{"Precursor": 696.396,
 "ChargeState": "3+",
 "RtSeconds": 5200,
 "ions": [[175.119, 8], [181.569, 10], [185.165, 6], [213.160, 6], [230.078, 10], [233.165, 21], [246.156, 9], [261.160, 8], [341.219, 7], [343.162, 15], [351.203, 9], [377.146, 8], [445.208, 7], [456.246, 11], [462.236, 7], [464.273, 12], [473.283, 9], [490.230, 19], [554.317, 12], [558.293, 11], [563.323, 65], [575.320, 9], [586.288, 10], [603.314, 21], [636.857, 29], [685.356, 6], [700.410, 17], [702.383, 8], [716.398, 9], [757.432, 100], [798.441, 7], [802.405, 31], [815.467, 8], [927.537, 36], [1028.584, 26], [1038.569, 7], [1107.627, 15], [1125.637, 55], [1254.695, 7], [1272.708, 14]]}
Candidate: LFDNIIVFPTK(ac)GGK(ac)NLAR
Posterior probability: 0.90
Chemical formula: C97H155N25O26 | Bond coverage: 13 of 17 | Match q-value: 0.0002 | Protein match: Dolichyl-diphosphooligosaccharide--protein glycosyltransferase subunit WBP1 (WBP1, P33767) | Organism: Saccharomyces cerevisiae | Observed mass: 2086.166 Da | Residues the ladder does not order: L1-F2, D3-N4, G13-K14, N15-L16
Labelled peaks: y1 175.119, internal IV-CO 185.165, internal IV 213.160, internal DN 230.078, a2 233.165, y2 246.156, b2 261.160, internal NII 341.219, internal DNI 343.162, internal FDN 377.146, internal DNII 456.246, a4 462.236, y8(2+) 464.273, y4 473.283, b4 490.230, y10-H2O(2+) 554.317, y10(2+) 563.323, a5 575.320, b5-NH3 586.288, b5 603.314, y11(2+) 636.857, y6 700.410, b6 716.398, y7 757.432, b7-NH3 798.441, b7 815.467, y8 927.537, y9 1028.584, y10-H2O 1107.627, y10 1125.637, y11-H2O 1254.695, y11 1272.708

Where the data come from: Source organism: Saccharomyces cerevisiae. Recorded for this sample: material: cells; medium: medium lacking leucine and uracil. Digestion: trypsin. Peptides were fragmented with HCD and the spectra were recorded on Orbitrap Eclipse.